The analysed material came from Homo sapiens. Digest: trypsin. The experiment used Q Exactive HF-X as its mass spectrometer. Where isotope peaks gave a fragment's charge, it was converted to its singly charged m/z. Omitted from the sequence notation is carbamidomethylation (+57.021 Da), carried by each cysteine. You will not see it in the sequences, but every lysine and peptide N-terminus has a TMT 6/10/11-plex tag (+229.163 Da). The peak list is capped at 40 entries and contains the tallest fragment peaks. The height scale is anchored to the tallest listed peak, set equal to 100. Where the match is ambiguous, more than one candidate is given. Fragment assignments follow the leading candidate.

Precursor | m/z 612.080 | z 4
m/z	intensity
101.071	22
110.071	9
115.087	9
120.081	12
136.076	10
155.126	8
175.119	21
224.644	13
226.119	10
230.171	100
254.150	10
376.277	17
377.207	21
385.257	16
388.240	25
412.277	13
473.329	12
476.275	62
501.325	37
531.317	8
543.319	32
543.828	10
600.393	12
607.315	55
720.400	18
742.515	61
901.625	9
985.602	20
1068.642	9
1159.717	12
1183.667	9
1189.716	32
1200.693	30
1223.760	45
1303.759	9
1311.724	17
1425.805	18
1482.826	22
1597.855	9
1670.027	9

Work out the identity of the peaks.
230.17 [tag ion] | 476.28 [b2] | 742.52 [y4] | 607.32 [b3] | 543.32 [b3-CH4SO] | 1200.69 [y9] | 1482.83 [y12] | 101.07 [imm(Q)] | 377.21 [b1] | 175.12 [y1] | 985.60 [y7] | 720.40 [b4] | 1425.81 [y11] | 1311.72 [y10-NH3] | 385.26 [y3] | 412.28 [b2-CH4SO] | 226.12 [int. PQ] | 543.83 [y8(2+)] | 1597.86 [y13] | 1183.67 [y9-NH3] | 1068.64 [y8-H2O]

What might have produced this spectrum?
1. M[Oxidation]VMIQDGPQNTGADKPLR, probability 99%

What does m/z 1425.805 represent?
m/z 1425.805 represents y11, namely the last 11 residues (PQNTGADKPLR), charge 1+.

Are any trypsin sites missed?
None were missed.